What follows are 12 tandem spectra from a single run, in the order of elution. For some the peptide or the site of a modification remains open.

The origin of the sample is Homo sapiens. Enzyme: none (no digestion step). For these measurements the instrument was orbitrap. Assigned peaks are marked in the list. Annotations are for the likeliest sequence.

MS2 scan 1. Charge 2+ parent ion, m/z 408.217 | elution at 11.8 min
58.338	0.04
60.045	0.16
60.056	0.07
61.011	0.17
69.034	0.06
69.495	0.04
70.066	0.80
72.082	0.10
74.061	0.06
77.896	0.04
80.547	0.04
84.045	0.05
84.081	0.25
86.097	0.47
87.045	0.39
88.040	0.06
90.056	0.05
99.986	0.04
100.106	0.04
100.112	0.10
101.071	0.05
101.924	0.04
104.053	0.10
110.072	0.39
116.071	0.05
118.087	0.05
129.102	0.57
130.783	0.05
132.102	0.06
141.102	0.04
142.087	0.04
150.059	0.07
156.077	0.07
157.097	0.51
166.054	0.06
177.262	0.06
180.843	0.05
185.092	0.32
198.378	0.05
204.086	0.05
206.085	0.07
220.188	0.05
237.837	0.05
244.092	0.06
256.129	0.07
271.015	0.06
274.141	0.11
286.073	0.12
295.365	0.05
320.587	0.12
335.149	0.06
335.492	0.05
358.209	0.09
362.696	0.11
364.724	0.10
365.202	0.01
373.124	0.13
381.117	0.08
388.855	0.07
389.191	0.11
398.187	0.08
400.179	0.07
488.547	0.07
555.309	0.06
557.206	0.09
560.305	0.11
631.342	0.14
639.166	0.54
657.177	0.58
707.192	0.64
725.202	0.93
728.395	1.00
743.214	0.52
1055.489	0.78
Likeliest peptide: not identified

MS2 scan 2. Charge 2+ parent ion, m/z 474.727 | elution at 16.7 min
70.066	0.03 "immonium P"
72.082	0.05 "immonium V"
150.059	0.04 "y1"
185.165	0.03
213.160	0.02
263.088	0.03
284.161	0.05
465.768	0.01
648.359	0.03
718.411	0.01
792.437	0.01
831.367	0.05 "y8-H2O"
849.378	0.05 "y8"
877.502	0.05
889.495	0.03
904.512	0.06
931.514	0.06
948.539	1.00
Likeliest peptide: VPKDNSGTM (confidence 0.80)

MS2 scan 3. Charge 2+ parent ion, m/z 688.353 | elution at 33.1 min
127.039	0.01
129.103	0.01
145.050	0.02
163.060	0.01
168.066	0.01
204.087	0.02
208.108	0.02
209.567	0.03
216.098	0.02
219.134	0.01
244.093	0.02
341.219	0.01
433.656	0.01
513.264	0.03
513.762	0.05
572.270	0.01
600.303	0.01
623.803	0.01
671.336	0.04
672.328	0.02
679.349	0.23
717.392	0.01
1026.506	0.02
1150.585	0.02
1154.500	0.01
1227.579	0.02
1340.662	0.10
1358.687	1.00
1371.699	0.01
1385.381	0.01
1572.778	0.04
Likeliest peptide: unknown

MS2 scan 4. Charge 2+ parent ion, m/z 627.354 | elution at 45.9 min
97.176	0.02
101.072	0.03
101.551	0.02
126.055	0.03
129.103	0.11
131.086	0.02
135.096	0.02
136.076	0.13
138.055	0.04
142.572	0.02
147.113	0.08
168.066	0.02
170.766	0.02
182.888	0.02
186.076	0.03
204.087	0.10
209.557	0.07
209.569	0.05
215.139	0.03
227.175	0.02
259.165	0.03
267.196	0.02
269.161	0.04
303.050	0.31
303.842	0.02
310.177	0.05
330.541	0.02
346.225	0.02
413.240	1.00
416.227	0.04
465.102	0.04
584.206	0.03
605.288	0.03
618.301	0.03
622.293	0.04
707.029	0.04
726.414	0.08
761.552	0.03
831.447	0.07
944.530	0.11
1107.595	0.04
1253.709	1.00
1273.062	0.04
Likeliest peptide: no confident match

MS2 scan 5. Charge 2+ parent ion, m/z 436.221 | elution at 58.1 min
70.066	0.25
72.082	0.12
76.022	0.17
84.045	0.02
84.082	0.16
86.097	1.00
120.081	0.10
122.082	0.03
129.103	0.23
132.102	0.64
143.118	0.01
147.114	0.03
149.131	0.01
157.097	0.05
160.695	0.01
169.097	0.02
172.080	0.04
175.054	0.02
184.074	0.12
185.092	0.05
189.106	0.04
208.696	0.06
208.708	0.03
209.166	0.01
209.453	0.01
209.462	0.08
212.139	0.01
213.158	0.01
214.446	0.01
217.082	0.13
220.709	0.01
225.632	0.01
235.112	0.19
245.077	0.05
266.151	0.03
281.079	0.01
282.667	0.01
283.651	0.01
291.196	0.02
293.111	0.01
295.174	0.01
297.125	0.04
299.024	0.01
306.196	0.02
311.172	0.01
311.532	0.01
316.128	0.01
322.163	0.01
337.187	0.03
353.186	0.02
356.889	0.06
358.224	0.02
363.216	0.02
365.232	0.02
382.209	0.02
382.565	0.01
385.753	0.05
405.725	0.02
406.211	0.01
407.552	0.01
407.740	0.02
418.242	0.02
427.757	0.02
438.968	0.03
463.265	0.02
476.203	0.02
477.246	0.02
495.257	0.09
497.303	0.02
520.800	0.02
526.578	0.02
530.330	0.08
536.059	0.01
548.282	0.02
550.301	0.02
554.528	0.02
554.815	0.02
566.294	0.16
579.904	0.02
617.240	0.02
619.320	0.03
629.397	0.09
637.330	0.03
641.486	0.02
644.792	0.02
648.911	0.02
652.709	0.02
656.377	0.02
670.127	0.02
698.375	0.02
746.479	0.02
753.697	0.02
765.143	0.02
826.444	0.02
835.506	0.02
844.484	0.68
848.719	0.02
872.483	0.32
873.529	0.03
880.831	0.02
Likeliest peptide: unknown

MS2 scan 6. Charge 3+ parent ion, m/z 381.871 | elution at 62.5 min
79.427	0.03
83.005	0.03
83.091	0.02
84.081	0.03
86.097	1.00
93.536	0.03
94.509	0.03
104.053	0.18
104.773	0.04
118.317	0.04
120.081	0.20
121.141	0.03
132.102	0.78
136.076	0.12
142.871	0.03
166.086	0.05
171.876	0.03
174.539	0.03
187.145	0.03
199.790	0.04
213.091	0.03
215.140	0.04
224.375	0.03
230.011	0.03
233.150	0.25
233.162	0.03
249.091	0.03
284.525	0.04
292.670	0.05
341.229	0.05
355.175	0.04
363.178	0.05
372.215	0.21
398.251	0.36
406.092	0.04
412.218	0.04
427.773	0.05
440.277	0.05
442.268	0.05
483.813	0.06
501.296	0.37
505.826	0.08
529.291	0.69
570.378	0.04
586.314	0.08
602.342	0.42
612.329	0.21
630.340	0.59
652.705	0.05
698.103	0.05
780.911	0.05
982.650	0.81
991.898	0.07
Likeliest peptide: unidentified

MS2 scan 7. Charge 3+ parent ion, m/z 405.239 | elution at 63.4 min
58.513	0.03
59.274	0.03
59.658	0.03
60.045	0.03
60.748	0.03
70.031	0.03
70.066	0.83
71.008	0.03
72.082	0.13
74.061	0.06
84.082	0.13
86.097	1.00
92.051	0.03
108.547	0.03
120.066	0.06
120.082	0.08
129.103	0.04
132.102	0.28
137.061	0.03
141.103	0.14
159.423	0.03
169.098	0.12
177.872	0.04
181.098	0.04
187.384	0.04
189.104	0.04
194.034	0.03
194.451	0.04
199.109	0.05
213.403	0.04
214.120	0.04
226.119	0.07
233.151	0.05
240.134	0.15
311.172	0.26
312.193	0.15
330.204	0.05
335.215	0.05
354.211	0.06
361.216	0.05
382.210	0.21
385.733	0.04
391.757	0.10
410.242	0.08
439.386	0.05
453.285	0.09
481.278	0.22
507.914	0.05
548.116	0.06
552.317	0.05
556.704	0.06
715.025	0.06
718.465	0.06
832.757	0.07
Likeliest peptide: unassigned
A peptide near this m/z would explain some peaks: APAAAVPTL, charge 2, m/z 405.74; its peaks: y1 (132.102), b2 (169.098), y2 (233.151), b3 (240.134), b4 (311.172), y3 (330.204), b5 (382.210), b6 (481.278)

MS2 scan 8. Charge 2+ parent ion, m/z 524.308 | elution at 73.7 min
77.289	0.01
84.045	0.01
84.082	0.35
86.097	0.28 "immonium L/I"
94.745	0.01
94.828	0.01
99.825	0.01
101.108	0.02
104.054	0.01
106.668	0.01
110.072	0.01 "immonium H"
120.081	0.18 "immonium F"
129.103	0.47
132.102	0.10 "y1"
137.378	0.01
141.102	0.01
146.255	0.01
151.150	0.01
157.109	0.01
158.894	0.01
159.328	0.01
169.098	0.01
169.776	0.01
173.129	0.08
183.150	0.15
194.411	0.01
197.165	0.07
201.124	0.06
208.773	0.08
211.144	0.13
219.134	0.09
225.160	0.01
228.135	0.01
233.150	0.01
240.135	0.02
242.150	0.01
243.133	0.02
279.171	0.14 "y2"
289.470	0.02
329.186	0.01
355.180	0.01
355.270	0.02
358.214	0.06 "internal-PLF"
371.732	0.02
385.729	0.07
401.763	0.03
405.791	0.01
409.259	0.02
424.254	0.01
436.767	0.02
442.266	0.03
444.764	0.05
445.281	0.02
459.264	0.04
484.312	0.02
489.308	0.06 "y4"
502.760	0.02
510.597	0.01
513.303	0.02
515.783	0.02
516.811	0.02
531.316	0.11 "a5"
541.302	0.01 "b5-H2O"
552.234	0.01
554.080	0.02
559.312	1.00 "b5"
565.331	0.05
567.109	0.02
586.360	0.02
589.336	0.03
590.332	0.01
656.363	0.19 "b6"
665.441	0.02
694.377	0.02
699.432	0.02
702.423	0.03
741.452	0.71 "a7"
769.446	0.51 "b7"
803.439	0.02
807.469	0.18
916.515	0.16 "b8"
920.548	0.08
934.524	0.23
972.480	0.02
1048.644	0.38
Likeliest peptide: RPAPHPLFL (confidence 0.70)

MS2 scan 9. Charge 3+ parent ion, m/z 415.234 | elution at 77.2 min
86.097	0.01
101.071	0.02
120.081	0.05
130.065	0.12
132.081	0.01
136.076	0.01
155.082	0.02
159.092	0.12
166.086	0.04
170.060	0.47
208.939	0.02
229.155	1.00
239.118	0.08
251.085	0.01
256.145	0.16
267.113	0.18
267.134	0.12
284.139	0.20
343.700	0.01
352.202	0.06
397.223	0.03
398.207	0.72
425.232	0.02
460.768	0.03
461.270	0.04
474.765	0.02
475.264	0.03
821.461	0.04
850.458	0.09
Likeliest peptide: none found

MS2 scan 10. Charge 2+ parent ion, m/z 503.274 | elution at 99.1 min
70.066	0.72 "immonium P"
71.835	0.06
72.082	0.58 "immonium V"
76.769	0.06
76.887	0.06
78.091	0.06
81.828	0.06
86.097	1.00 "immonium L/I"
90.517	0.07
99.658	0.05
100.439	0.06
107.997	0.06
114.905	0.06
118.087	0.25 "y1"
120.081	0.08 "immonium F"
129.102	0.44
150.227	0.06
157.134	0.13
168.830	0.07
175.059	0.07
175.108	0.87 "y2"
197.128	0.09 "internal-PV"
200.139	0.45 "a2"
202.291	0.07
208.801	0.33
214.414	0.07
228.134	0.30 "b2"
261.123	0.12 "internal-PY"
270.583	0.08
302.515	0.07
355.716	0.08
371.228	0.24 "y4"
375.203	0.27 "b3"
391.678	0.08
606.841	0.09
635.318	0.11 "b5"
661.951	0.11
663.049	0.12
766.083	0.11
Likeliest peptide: NIFPYPVGV (confidence 0.85)

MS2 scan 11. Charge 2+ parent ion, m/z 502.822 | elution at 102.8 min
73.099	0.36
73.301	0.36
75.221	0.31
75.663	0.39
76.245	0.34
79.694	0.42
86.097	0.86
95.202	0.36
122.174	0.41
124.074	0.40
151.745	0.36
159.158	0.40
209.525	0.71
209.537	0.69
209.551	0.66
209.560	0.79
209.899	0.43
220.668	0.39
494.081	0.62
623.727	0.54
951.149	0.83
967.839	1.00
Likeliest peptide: none found

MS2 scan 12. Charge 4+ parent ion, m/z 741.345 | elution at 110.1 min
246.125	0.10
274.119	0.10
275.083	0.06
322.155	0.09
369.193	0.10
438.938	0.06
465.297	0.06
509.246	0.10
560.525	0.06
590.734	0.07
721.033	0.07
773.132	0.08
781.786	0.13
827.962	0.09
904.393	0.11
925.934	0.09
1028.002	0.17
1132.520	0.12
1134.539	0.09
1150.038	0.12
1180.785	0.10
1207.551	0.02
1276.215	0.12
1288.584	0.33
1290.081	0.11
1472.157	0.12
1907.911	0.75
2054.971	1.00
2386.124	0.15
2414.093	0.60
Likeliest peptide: no peptide assigned